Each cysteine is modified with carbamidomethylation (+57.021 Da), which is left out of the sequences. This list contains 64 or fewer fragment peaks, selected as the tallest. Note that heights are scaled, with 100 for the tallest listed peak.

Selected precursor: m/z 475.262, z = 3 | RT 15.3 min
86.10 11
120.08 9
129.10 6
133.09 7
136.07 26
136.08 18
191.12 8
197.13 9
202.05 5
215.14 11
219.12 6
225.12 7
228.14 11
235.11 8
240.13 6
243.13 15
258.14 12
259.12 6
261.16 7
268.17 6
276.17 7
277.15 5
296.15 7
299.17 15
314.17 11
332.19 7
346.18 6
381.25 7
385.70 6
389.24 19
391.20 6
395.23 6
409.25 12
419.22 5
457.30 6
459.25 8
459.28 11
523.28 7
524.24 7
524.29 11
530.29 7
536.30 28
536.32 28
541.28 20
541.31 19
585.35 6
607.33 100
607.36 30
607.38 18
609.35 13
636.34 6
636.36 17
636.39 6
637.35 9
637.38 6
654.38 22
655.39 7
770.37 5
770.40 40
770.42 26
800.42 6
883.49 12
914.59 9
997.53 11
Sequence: ELALNLYAFLEK
Confidence: 99%
Formula: C68H106N14O19
Calculated monoisotopic mass: 1422.7759 Da
Intensity explained: 53%
Neutral mass: 1422.764 Da
Peaks accounted for:
607.33 y(5)
770.40 y(6)
536.32 y(4)
136.07 imm(Y)
654.38 b(6)
389.24 y(3)
541.31 b(5)
636.36 b(6)-H2O
243.13 b(2)
299.17 internal ALN
258.14 y(2)-H2O
409.25 b(4)-H2O
883.49 y(7)
314.17 b(3)
215.14 a(2)
997.53 y(8)
637.35 b(6)-NH3
523.28 b(5)-H2O
225.12 b(2)-H2O
296.15 b(3)-H2O
261.16 internal FL
332.19 internal AFL
800.42 b(7)-NH3
385.70 y(6)^2+
277.15 internal LY

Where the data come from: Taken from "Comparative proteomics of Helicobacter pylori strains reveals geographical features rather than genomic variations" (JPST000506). Experimental condition: organism: Helicobacter pylori. Protein cleavage by trypsin.